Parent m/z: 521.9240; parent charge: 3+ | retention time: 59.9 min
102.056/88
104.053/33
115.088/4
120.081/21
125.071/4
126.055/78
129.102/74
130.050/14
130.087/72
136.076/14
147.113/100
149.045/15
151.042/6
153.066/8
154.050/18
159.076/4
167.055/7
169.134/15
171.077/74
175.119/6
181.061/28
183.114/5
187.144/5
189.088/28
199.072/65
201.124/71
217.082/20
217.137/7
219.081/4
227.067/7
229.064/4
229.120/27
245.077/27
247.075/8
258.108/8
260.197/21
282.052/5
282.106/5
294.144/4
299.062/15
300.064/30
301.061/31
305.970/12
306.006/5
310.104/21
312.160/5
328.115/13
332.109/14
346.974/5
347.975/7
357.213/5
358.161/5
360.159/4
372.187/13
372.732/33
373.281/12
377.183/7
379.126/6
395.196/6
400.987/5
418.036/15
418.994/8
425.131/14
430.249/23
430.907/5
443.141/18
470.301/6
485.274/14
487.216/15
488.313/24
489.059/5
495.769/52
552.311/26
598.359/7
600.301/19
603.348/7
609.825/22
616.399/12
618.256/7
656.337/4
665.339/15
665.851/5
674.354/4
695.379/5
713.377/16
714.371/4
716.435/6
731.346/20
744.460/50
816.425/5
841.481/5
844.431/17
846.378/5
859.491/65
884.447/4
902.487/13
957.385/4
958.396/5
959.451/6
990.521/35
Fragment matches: 147.113: y1 +K, 260.197: y2 +I, 373.281: y3 +I, 187.144: y3(2+), 488.313: y4 +D, 616.399: y5 +K, 744.460: y7 +GA, 372.732: y7(2+), 859.491: y8 +D, 430.249: y8(2+), 495.769: y9(2+) +M, 552.311: y10(2+) +L, 609.825: y11(2+) +D, 217.082: b2 +ES, 129.102: y1-H2O, 130.087: y1-NH3, 470.301: y4-H2O, 841.481: y8-H2O, 665.339: y12-H2O(2+), 199.072: b2-H2O, 328.115: b3-H2O, 443.141: b4-H2O, 102.056: a1, 189.088: a2, 201.124: internal DL-CO, 219.081: internal MD-CO, 227.067: internal ED-H2O, 229.120: internal DL, 245.077: internal ED, 247.075: internal MD, 332.109: internal SED, 357.213: internal KDI, 358.161: internal EDL, 360.159: internal DLM, 372.187: internal DGAK, 104.053: Imm-M
Best candidate: ESEDLMDGAKDIIK [0.99]
Mods: none
Error: +0.2 ppm
Explained intensity: 58%
Bonds covered: 11 of 13
Protein's organism: Clostridioides difficile
Measured neutral mass: 1562.750 Da
Residues the ladder does not order: E1-S2, G8-A9

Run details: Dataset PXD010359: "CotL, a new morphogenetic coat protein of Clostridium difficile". The sample originates from Clostridioides difficile 630. Conditions of this sample: strain: 630; material: spores; extract: total spore proteins, urea 8 M. The protease used was trypsin. Spectra were acquired by HCD fragmentation; the instrument was Q Exactive HF.